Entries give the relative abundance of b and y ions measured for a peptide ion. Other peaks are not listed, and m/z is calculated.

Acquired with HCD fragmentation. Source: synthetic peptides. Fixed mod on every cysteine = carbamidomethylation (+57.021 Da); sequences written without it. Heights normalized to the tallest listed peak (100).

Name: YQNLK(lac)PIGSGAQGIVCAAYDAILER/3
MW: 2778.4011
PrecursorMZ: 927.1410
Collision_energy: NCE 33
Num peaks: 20
175.119 100 y1
292.129 21 b2
304.162 9 y2
360.190 9 b5^2+
406.172 18 b3
417.246 20 y3
519.256 24 b4
530.330 8 y4
601.367 38 y5
693.854 13 b13^2+
716.394 27 y6
719.372 53 b5
816.425 8 b6
879.457 43 y7
950.494 49 y8
1021.531 41 y9
1130.584 9 b10
1201.621 7 b11
1386.701 10 b13
1450.736 9 y13

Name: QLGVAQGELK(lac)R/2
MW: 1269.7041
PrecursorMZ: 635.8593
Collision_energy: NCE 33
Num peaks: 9
175.119 9 y1
242.150 2 b2
299.171 1 b3
375.235 6 y2
398.240 19 b4
469.277 8 b5
802.442 46 y6
873.479 100 y7
896.484 1 b9

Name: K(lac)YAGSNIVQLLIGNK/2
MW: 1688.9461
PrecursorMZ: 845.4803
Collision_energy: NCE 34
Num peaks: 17
147.113 77 y1
261.156 24 y2
318.177 97 y3
364.187 94 b2
403.706 12 b7^2+
431.261 61 y4
435.224 100 b3
453.240 21 b8^2+
492.245 16 b4
544.345 50 y5
657.429 45 y6
785.488 39 y7
884.556 62 y8
997.640 17 y9
1111.683 16 y10
1255.737 43 y12
1326.774 68 y13

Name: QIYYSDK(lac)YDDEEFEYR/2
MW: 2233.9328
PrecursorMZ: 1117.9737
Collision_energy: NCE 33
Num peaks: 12
175.119 48 y1
242.150 100 b2
338.182 78 y2
405.213 39 b3
614.293 41 y4
743.336 35 y5
872.378 52 y6
987.405 48 y7
1102.432 62 y8
1265.496 74 y9
1465.612 40 y10
1580.639 28 y11

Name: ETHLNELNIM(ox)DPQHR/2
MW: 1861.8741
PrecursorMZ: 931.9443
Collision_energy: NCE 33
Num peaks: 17
175.119 17 y1
312.178 6 y2
368.156 39 b3
481.241 12 b4
537.289 100 y4
595.283 5 b5
652.316 7 y5
724.326 15 b6
799.352 5 y6
816.899 4 y13^2+
837.410 7 b7
951.453 5 b8
1026.479 8 y8
1064.537 4 b9
1139.563 5 y9
1268.605 5 y10
1382.648 10 y11

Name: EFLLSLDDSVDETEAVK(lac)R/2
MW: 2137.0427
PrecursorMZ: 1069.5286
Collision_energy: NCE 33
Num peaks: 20
175.119 35 y1
277.118 100 b2
375.235 23 y2
390.202 44 b3
474.303 10 y3
503.286 6 b4
545.341 18 y4
674.383 13 y5
775.431 24 y6
904.473 29 y7
1019.500 50 y8
1020.488 21 b9
1118.569 16 y9
1119.557 11 b10
1205.601 45 y10
1320.628 40 y11
1435.655 64 y12
1548.739 33 y13
1635.771 65 y14
1748.855 18 y15

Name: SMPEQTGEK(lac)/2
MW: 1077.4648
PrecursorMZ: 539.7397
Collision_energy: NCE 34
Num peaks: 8
219.080 18 b2
219.134 100 y1
348.177 7 y2
405.198 16 y3
506.246 19 y4
634.304 6 y5
763.347 4 y6
860.400 17 y7